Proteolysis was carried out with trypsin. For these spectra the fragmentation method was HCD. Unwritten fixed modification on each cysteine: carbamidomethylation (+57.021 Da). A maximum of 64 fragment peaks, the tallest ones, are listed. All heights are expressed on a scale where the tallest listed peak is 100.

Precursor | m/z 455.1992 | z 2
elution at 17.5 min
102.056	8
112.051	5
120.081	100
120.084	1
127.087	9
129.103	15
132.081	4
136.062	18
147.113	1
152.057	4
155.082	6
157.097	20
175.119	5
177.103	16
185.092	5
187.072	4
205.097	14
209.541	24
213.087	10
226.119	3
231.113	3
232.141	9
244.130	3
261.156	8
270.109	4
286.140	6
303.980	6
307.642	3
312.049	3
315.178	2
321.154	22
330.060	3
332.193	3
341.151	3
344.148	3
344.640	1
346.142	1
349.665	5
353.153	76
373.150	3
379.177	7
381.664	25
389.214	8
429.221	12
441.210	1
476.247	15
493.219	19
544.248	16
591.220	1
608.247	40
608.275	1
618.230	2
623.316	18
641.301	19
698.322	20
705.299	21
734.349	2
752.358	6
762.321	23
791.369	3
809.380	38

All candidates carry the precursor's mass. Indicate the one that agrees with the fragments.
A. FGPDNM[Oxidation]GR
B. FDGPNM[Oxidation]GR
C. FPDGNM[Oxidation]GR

FGPDNM[Oxidation]GR, option A.

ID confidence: very high, 99%
Explained peaks:
imm F 120.081
internal-GP-CO 127.087
internal-GP 155.082
y1 175.119
a2 177.103
internal-PD-CO 185.092
b2 205.097
internal-PD 213.087
y2 232.141
internal-GPD 270.109
y3-CH4SO 315.178
y6-CH4SO^2 321.154
y6-H2O^2 344.148
y6-NH3^2 344.640
y7-CH4SO^2 349.665
y6^2 353.153
y7-NH3^2 373.150
y3 379.177
y7^2 381.664
y4-CH4SO 429.221
y4 493.219
y5-CH4SO 544.248
y5-NH3 591.220
y5 608.247
y6-CH4SO 641.301
y7-CH4SO 698.322
y6 705.299
y7 762.321
Further peaks fit a co-eluting peptide: VGEFSGANK, 2+, precursor 454.73. Ions: y1 147.113, b2 157.097, y2 261.156, b3 286.140, y3 332.193, y4 389.214, y5 476.247, y6 623.316, y7 752.358, y8 809.380